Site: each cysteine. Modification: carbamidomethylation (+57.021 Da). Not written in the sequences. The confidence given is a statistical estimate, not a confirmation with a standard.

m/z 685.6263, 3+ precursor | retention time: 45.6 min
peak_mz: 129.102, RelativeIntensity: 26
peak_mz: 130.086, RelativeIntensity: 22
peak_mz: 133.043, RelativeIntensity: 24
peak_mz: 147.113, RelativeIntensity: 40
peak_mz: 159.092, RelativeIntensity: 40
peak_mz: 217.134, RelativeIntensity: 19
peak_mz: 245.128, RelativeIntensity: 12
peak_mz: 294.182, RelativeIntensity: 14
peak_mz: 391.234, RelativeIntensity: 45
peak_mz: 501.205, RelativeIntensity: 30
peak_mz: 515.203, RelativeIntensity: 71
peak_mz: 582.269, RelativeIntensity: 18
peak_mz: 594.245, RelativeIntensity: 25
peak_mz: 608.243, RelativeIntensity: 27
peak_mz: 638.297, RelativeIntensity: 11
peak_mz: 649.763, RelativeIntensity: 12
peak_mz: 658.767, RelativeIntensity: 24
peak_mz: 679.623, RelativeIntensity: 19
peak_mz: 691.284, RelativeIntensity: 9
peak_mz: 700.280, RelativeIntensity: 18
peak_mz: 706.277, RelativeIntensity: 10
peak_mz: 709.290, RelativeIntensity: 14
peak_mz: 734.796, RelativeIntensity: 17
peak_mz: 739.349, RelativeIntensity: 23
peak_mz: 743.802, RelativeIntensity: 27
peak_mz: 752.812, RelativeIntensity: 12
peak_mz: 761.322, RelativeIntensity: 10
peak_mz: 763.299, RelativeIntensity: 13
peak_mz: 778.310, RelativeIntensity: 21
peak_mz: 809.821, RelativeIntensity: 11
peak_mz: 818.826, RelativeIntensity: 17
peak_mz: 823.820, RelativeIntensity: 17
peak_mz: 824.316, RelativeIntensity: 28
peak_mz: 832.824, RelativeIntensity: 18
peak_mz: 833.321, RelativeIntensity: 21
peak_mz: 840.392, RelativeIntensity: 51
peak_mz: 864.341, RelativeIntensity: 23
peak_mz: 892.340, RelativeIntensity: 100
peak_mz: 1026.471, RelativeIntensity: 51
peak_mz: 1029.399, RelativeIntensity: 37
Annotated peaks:
y1	147.113
y2	294.182
y3	391.234
y5	638.297
y6	739.349
y7	840.392
y8	1026.471
y9++	582.269
b5	706.277
b6	763.299
b7	892.340
b8	1029.399
b8++	515.203
b9++	608.243
b10++	658.767
b11++	709.290
b12++	752.812
b13++	832.824
y1-H2O	129.102
y1-NH3	130.086
b10-H2O++	649.763
b11-H2O++	700.280
b12-H2O++	743.802
b13-H2O++	823.820
b13-NH3++	824.316
a1	133.043
a7	864.341
p-H2O+++	679.623
internal-PF-CO	217.134
internal-PF	245.128
imm. W	159.092
b13++ isotope	833.321
Matches:
1. CRTCQGEHWTTSCPFK - 99%
PTMs: only the fixed ones
Chemical formula: C85H127N27O27S3
Theoretical neutral mass: 2053.8557 Da
Error: +0.7 ppm
Intensity explained: 86%
Cleavages seen: 11 of 15
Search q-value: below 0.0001
Source protein: Eukaryotic translation initiation factor 3 subunit G (LOC113494963, A0A7E5VLY5)
Position in protein: 130-145
Species: Trichoplusia ni
Order not fixed by the main ion series: C1-Q5

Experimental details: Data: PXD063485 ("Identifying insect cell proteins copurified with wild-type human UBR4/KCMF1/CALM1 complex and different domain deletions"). The sample originates from Trichoplusia ni. Recorded for this sample: strain: High Five cells; material: purified recombinant human UBR4/KCMF1/CALM1 complex with copurified insect proteins; extract: HisTrap affinity and size-exclusion purification. The digesting enzyme was trypsin. Acquired on Orbitrap Exploris 480 with HCD.